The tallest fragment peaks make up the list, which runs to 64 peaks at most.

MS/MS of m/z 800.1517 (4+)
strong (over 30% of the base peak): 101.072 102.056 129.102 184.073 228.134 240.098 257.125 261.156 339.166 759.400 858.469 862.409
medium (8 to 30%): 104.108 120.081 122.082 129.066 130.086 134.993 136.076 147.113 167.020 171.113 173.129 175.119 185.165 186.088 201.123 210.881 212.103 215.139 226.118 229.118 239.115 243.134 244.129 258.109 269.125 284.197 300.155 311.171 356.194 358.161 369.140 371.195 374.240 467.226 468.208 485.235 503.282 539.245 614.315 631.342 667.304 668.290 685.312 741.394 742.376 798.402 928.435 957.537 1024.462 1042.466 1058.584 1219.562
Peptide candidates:
1. QQVEAELEDVADKLEEQGGATVVQQELNK	very high
Chemical formula: C134H221N37O53; Mass error: +1.3 ppm; Explained intensity: 73%; Residues the ladder does not order: A5-E6, E8-D9, V10-A20
Peak annotations: 858.469 is y7; 129.102 is y1-H2O; 240.098 is b2-NH3; 759.400 is y6; 339.166 is b3-NH3; 261.156 is y2; 257.125 is b2; 101.072 is a1; 228.134 is internal QV; 102.056 is immonium E; 742.376 is y6-NH3; 468.208 is b4-NH3; 631.342 is y5; 957.537 is y8; 201.123 is internal TV; 173.129 is internal TV-CO; 685.312 is b6; 147.113 is y1; 1058.584 is y9; 244.129 is y2-NH3; 129.066 is internal GA; 374.240 is y3; 258.109 is internal EQ; 243.134 is internal EL; 503.282 is y4; 171.113 is internal VA; 667.304 is b6-H2O; 668.290 is b6-NH3; 358.161 is internal LED; 1042.466 is b9; 215.139 is internal EL-CO; 485.235 is b4; 356.194 is b3; 614.315 is y5-NH3; 239.115 is b2-H2O; 539.245 is b5-NH3; 229.118 is internal VE; 130.086 is y1-NH3; 798.402 is b7; 300.155 is internal VEA; 1024.462 is b9-H2O; 467.226 is b4-H2O; 186.088 is internal QG; 371.195 is y6-H2O²⁺; 741.394 is y6-H2O

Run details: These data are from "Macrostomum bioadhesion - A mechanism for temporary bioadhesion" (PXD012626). Sample species: Macrostomum lignano. The sample: strain: DV1. The digest was prepared with trypsin. The mass spectrometer used was Q Exactive, with HCD as the fragmentation method.